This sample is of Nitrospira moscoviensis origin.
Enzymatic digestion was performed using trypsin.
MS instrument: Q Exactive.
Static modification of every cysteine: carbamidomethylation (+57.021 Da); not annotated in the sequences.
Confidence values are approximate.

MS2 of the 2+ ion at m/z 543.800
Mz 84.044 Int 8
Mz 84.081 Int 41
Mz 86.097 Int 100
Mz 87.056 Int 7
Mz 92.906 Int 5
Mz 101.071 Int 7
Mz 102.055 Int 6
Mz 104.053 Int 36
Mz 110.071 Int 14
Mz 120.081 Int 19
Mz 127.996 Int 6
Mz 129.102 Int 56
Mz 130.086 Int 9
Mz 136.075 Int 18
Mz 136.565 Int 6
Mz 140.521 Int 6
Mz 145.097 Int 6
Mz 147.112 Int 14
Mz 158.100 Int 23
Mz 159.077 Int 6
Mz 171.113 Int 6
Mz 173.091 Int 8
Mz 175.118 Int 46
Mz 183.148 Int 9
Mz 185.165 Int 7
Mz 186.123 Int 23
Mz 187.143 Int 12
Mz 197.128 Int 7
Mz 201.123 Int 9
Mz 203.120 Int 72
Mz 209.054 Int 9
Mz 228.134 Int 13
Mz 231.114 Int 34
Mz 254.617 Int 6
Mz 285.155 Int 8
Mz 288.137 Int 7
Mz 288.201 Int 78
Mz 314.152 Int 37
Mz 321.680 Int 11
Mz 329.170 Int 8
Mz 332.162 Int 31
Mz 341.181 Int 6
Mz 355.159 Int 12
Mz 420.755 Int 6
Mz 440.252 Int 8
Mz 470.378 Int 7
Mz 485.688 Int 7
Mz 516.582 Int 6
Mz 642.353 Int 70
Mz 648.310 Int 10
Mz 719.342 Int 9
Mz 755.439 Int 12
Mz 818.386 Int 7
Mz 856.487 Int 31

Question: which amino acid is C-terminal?
That is arginine (R).

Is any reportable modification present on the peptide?
The answer is no.

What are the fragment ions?
86.097 -> imm(L/I) | 104.053 -> imm(M) | 175.118 -> y1 | 201.123 -> int. VT | 203.120 -> a2 | 231.114 -> b2 | 288.201 -> y2 | 314.152 -> b3-H2O | 321.680 -> y6^2 | 332.162 -> b3 | 355.159 -> int. PAAD | 642.353 -> y6 | 755.439 -> y7 | 856.487 -> y8

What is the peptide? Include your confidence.
MVTLPAADIR (0.99)

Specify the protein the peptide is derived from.
Probable nicotinate-nucleotide pyrophosphorylase [carboxylating] (nadC, A0A0K2GD52), residues 1 to 10.

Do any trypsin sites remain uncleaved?
No.

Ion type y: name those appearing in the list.
y1, y2, y6, y7 and y8.